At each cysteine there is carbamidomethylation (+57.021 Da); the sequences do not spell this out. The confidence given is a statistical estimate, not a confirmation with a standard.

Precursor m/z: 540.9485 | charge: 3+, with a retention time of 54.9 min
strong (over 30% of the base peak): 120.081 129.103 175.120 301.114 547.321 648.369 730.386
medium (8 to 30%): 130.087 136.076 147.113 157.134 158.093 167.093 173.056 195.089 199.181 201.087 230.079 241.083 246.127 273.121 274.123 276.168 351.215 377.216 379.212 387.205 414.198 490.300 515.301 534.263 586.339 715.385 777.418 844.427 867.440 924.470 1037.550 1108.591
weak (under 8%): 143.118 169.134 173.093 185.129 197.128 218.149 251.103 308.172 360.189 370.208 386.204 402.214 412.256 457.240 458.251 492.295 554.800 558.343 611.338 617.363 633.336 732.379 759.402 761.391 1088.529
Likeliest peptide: KCLIAEEETGLTTR, 0.99
Mods: only the fixed ones
Chemical formula: C67H117N19O25S
Explained intensity: 32%
Bond coverage: 11 of 13
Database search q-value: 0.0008
Observed mass: 1619.824 Da
Assigned peaks:
175.120,y1
276.168,y2
377.216,y3
490.300,y4
547.321,y5
648.369,y6
777.418,y7
402.214,b3
515.301,b4
586.339,b5
715.385,b6
844.427,b7
158.093,y1-NH3
360.189,y3-NH3
759.402,y7-H2O
1088.529,y10-H2O
558.343,a5
387.205,int. CLI

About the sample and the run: The sample: organism: Clostridium kluyveri-dominated enrichment culture; material: cell pellet; medium: mineral medium. Protein digestion was performed with trypsin. Instrument used: Q Exactive. Fragmentation used: HCD.